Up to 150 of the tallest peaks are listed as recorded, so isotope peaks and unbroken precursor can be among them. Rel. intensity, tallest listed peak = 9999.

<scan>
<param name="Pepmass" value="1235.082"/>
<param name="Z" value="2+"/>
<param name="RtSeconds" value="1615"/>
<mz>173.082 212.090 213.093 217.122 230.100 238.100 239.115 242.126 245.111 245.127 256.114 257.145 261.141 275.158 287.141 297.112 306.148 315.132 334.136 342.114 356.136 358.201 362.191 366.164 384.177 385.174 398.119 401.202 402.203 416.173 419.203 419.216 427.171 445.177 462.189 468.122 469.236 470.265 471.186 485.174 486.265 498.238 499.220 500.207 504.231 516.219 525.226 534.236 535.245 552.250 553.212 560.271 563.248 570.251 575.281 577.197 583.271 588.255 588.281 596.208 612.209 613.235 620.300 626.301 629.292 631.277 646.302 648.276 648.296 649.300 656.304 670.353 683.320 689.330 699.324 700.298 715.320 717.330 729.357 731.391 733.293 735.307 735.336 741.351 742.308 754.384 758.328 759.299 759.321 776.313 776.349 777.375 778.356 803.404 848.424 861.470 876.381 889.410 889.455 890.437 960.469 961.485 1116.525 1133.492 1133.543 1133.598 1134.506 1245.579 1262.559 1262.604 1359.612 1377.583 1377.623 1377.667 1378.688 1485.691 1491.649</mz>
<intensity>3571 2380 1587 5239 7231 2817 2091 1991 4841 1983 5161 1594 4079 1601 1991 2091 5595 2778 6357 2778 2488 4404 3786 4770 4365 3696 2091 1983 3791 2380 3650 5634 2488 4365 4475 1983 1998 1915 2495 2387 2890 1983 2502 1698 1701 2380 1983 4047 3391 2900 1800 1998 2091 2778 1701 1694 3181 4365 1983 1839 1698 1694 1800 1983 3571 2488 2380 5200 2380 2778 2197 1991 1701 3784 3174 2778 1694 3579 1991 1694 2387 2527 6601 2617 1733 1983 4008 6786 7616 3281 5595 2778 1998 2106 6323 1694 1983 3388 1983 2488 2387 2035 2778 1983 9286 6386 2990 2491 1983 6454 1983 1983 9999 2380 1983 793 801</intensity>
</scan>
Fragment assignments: 648.296 [y6], 776.349 [y7 +Q], 889.455 [y8 +I], 1133.543 [y10 +PF], 1262.604 [y11 +E], 1377.623 [y12 +D], 689.330 [y12++], 402.203 [b4], 588.281 [b5 +W], 735.336 [b6 +F], 848.424 [b7 +I], 631.277 [y6-NH3], 759.321 [y7-NH3], 1116.525 [y10-NH3], 1245.579 [y11-NH3], 1359.612 [y12-H2O], 1491.649 [y13-NH3], 385.174 [b4-NH3], 717.330 [b6-H2O]
Peptide: ATTQWFILMDEPFIQNDGSQK
Confidence in the match: very strong
Modifications: none
Molecular formula: C111H165N27O35S
Explained intensity: 23%
Bonds covered: 10 of 20
Protein's organism: Helicobacter pylori
Precursor neutral mass: 2468.149 Da
Residues the ladder does not order: A1-Q4, L8-M9, P12-F13, N16-K21

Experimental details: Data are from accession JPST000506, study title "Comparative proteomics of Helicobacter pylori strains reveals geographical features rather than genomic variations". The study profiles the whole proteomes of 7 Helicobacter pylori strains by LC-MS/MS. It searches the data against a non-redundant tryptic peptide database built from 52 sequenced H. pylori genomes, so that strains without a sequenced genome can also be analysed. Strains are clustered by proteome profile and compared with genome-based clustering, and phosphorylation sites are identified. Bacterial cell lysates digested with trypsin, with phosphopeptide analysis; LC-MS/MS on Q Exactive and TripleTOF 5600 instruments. Recorded for this sample: organism: Helicobacter pylori. Proteolysis was carried out with trypsin.